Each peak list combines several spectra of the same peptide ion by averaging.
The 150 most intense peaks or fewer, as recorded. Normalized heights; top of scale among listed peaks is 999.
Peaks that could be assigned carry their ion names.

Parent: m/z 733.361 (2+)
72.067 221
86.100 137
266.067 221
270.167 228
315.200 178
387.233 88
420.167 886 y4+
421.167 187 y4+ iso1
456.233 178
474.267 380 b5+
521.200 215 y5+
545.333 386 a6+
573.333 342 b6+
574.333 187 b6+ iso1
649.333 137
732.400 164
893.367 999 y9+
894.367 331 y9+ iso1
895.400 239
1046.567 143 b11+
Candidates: {"GVLFGVPGAFTPGC(cam)S": 0.90}
Modified residues: carbamidomethylation on C14; Elemental formula: C67H100N16O19S; Order not fixed by the main ion series: G1-G5, P7-F10, P12-S15

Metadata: This one is from Rattus norvegicus. The experiment used CID for fragmentation.